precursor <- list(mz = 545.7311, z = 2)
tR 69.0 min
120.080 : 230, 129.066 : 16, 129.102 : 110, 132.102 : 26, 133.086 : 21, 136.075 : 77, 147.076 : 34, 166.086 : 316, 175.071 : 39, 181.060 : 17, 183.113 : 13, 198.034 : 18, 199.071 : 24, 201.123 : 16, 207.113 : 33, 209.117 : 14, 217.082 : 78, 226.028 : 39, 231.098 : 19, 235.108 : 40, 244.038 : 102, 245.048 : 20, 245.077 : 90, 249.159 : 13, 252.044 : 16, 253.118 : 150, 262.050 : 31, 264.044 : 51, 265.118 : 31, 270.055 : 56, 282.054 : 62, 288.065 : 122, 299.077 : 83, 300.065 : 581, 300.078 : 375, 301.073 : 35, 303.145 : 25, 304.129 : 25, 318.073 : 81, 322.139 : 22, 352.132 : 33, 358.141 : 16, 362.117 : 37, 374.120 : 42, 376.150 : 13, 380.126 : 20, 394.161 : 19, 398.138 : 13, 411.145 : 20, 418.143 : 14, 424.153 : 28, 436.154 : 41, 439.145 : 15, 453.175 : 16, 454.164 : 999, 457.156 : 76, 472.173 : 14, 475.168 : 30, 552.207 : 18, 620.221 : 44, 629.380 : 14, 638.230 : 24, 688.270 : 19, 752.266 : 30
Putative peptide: DEETYLSSF
Probability correct: 99%
PTMs: none
Elemental formula: C48H67N9O20
Theoretical neutral mass: 1089.4502 Da
Error: -2.4 ppm
Share of listed intensity explained: 26%
Protein: Exosome RNA helicase MTR4 (MTREX, P42285)
Position in protein: 954-962
Organism: Homo sapiens
What each peak is: 120.080 immonium F; 136.075 immonium Y; 166.086 y1; 217.082 a2; 235.108 y2-H2O; 245.077 b2; 253.118 y2; 322.139 y3-H2O; 374.120 b3; 376.150 int(ETY-H2O); 394.161 int(ETY); 457.156 b4-H2O; 475.168 b4; 620.221 b5-H2O; 638.230 b5

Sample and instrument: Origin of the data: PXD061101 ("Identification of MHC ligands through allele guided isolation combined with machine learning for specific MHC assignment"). Material from Homo sapiens was analysed. Recorded for this sample: strain: LP-1; material: cell line MHC class I immunopeptides; extract: 35% acetonitrile C18 elution. Enzyme: none (no digestion step). Fragmentation by HCD; spectra measured on Q Exactive.